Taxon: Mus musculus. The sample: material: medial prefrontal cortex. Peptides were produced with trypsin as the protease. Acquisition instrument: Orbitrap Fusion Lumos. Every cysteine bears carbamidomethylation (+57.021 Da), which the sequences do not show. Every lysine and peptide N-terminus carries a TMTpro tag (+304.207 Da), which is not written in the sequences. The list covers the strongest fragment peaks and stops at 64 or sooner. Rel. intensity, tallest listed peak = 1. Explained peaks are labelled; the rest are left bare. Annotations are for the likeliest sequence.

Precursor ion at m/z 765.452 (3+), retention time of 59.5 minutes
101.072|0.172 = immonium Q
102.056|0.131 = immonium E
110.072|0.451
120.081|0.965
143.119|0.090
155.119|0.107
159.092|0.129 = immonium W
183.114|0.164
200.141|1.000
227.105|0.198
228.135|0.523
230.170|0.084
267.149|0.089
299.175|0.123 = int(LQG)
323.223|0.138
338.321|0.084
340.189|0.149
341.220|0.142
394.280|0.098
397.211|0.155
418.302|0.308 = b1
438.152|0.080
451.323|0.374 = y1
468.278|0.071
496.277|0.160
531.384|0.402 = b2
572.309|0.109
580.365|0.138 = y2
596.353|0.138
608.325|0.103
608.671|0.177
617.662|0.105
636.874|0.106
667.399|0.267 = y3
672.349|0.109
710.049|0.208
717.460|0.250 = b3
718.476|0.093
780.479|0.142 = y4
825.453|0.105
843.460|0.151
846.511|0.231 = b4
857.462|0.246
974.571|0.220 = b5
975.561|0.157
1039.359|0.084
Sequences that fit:
#1 LLWEQLQGLELSEK (99%)
Modified residues: only the fixed ones; Calculated mass: 2293.3179 Da; Matched intensity: 30%; Bonds covered: 9 of 13; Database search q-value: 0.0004; From protein: GRIP1 associated protein 1 (Gripap1, A2AEW6); Position in protein: 156-169; Protein's organism: Mus musculus; Precursor neutral mass: 2293.334 Da; Order taken from the database: L6-E10